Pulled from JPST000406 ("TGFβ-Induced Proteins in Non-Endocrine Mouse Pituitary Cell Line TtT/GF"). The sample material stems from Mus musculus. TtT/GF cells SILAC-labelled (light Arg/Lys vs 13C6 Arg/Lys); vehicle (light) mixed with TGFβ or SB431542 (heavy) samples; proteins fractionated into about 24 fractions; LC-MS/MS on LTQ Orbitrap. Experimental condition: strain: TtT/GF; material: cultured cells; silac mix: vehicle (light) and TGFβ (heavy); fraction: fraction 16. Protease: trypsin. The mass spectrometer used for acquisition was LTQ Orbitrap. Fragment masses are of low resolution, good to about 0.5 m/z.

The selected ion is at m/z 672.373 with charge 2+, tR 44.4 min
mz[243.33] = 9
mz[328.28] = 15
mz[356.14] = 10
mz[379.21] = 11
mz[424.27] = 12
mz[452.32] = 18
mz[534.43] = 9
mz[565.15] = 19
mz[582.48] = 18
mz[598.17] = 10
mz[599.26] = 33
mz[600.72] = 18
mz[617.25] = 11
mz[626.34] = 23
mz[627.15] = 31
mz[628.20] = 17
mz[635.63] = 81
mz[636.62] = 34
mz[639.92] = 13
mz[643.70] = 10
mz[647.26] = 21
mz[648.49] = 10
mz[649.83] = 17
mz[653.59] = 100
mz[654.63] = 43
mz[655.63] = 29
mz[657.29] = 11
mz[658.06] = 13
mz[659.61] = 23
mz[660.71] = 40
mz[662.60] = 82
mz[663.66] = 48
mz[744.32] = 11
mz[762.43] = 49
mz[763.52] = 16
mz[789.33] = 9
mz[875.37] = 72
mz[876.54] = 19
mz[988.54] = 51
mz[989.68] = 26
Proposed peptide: AGNILLNTEGHAK(+6) (0.99)
Modified residues: a heavy SILAC label on K13; Calculated monoisotopic mass: 1342.7300 Da; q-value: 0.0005; Residues whose order the peaks leave open: A1-N3, N7-K13
Peak labels:
mz,ion
762.43,y7
875.37,y8
988.54,y9
243.33,b3
356.14,b4
582.48,b6
744.32,y7-H2O
452.32,b5-NH3
328.28,a4
763.52,y7 isotope
876.54,y8 isotope
989.68,y9 isotope